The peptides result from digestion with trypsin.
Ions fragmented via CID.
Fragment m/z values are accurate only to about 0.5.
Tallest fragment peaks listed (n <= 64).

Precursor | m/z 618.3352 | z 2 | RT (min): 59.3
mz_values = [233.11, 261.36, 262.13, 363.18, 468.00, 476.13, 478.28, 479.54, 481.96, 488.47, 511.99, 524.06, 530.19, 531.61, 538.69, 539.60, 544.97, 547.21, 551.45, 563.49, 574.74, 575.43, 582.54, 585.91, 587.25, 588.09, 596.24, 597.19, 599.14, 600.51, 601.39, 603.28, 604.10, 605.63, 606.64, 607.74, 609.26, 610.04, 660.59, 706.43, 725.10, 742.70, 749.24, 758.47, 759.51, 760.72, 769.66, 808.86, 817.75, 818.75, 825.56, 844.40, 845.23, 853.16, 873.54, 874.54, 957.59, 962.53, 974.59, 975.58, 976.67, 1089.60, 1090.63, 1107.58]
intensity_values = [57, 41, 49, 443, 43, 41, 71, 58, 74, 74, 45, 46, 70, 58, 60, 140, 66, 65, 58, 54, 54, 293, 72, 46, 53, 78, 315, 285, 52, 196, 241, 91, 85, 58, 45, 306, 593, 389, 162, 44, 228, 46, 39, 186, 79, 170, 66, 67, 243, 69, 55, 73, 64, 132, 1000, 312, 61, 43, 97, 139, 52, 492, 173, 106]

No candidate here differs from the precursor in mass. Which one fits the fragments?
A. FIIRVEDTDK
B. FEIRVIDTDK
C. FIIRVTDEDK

The peptide is FIIRVEDTDK (A). b and y ions with a match: 14 for A, 8 for B and 11 for C.

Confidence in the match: firm, 99%
Peak labels:
- 262.13: y2
- 363.18: y3
- 478.28: y4
- 706.43: y6
- 975.58: y8
- 544.97: y9^2
- 758.47: b6
- 873.54: b7
- 974.59: b8
- 1089.60: b9
- 844.40: y7-H2O
- 609.26: p-H2O^2
- 759.51: b6 13C
- 874.54: b7 13C
- 976.67: y8 13C
- 1090.63: b9 13C